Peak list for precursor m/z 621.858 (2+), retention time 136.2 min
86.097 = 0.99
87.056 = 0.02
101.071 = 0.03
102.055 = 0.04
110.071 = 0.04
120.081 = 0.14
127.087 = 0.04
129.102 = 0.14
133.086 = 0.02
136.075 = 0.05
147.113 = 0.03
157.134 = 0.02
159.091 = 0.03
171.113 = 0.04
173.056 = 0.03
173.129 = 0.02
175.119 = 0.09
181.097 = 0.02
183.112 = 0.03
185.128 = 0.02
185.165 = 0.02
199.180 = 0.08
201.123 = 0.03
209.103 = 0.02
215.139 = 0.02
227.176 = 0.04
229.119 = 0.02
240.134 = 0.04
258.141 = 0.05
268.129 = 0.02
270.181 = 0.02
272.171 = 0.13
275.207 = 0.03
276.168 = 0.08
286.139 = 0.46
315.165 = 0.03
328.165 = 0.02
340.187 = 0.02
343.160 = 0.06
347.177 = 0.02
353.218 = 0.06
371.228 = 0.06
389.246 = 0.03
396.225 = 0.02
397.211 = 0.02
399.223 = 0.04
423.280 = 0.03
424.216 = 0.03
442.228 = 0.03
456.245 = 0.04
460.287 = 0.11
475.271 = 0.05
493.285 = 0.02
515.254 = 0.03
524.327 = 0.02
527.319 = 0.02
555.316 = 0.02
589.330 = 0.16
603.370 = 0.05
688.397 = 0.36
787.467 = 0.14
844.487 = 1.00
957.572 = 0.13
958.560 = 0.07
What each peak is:
mz,ion
175.12,y1 +R
276.17,y2 +T
389.25,y3 +L
460.29,y4 +A
589.33,y5 +E
688.40,y6 +V
787.47,y7 +V
844.49,y8 +G
957.57,y9 +I
173.06,b2 +GD
286.14,b3 +L
399.22,b4 +I
456.25,b5 +G
555.32,b6 +V
527.32,y10-NH3²⁺
268.13,b3-H2O
371.23,a4
157.13,internal AL-CO
171.11,internal IG
185.13,internal AL
199.18,internal LI-CO
201.12,internal DL-CO
215.14,internal LT
227.18,internal LI
229.12,internal DL
270.18,internal IGV
86.10,immonium L/I
102.06,immonium E
Leading candidate: GDLIGVVEALTR
Probability: 0.99
Mods: none
Formula: C54H95N15O18
Share of listed intensity explained: 74%
Backbone bonds with an ion: 10 of 11
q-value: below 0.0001
Observed mass: 1241.701 Da

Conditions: Species listed for the study: Homo sapiens and Mus musculus. Peptides were generated by digestion with trypsin. Measurements were performed with Q Exactive as the instrument.